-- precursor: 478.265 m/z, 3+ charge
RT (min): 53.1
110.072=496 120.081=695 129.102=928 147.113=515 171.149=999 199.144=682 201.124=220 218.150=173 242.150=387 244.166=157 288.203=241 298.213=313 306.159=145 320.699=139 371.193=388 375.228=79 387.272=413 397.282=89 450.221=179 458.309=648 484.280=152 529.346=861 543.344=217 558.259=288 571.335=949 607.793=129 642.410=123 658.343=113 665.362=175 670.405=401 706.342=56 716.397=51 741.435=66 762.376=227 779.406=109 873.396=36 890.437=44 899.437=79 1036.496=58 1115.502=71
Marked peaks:
171.149,a2+
129.102,y1-H2O+
120.081,imm. F
199.144,b2+
147.113,y1+
298.213,b3+
762.376,y7-NH3+
665.362,y6+
779.406,y7+
397.282,b4+
890.437,y8-NH3+
Call: VVVVEQNGSFQVK
Match probability: 99%
Backbone bonds with an ion: 6 of 12

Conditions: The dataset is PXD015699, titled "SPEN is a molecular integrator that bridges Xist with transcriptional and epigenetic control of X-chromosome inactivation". The sample derives from Mus musculus. Sample details: material: nuclear extract; extract: GFP-trap immunoprecipitate. Protein digestion was performed with trypsin. Instrument: Q Exactive HF-X, HCD.